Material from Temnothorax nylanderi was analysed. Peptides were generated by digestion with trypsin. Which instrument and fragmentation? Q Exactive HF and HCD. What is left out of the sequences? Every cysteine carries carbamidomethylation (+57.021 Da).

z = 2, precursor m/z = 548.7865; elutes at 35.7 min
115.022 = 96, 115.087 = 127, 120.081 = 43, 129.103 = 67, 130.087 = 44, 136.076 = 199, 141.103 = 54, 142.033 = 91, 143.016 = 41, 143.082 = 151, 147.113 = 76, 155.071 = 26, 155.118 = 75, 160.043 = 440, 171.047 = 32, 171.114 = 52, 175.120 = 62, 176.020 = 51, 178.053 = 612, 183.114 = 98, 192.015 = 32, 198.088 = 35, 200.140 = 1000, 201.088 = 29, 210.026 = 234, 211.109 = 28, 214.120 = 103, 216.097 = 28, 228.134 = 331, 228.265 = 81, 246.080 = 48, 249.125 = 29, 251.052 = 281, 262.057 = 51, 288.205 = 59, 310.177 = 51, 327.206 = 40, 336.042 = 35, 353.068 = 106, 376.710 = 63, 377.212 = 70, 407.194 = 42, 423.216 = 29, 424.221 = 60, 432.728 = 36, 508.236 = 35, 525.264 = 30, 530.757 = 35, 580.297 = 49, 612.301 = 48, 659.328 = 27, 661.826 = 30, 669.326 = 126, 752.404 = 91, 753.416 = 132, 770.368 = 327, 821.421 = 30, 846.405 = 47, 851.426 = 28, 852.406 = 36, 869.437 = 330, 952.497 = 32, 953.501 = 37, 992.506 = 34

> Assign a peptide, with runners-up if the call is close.
NIVTGSTNYK (99%)

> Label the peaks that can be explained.
- 200.140: a2+
- 228.134: b2+
- 869.437: y8+
- 770.368: y7+
- 136.076: imm Y
- 669.326: y6+
- 147.113: y1+
- 129.103: y1-H2O+
- 424.221: y3+
- 310.177: y2+
- 612.301: y5+
- 130.087: y1-NH3+
- 407.194: y3-NH3+
- 327.206: b3+
- 852.406: y8-NH3+
- 198.088: internal-TN-H2O
- 508.236: y4-NH3+
- 525.264: y4+
- 216.097: internal-TN
- 851.426: y8-H2O+
- 211.109: b2-NH3+

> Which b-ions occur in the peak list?
b2 and b3.

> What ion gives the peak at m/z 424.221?
The signal at m/z 424.221 is annotated y3+: the last 3 residues (NYK), charge 1+.